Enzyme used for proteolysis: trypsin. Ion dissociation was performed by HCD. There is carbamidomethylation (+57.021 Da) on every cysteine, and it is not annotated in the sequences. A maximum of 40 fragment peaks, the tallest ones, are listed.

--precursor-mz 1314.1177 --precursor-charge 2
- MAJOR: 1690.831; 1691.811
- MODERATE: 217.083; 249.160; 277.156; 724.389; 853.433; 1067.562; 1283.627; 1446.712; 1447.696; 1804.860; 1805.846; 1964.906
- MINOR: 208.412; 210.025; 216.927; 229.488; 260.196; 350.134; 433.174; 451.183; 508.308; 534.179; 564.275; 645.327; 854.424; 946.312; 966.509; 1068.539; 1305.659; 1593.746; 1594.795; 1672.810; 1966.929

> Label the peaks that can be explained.
217.083: int. DT
249.160: a2
260.196: y2
277.156: b2
350.134: int. YAD
451.183: int. YADT
508.308: y4
564.275: b5
645.327: b6-18
724.389: y6
853.433: y7
966.509: y8
1067.562: y9
1283.627: y11
1446.712: y12
1593.746: y13
1672.810: y14-18
1690.831: y14
1804.860: y15
1964.906: y16

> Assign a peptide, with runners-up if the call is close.
IYADTVCNPFYTDTLETDTFLK (0.99)

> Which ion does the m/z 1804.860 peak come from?
m/z 1804.860: y15, the last 15 residues (NPFYTDTLETDTFLK), charge 1+.